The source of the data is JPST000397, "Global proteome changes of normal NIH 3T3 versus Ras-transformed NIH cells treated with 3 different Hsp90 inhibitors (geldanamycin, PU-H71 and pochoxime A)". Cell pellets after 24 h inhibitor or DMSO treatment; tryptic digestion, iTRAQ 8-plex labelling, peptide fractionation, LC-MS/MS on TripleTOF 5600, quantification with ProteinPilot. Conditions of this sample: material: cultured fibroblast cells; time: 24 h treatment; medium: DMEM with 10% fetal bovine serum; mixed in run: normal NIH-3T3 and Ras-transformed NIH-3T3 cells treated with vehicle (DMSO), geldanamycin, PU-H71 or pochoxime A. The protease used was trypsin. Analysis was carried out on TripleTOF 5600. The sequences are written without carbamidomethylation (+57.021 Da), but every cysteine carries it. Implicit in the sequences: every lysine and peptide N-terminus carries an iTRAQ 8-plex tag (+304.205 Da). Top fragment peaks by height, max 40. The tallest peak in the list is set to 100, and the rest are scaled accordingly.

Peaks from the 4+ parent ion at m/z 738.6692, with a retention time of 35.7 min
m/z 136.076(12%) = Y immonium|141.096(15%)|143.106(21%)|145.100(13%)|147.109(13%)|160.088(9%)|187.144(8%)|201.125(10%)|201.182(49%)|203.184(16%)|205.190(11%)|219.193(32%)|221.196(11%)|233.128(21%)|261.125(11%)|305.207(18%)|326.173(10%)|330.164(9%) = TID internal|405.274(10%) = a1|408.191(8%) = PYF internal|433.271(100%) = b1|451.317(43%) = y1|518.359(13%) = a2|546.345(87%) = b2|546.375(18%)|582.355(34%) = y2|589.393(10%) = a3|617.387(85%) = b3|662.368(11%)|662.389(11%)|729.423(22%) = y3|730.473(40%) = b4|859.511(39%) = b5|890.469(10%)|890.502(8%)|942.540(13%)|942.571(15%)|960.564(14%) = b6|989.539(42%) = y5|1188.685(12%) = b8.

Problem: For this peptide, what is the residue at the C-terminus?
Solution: K (lysine).

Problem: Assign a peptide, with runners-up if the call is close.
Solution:
* QLALETIDINKDPYFMK (0.99)

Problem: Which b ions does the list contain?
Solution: b1, b2, b3, b4, b5, b6 and b8.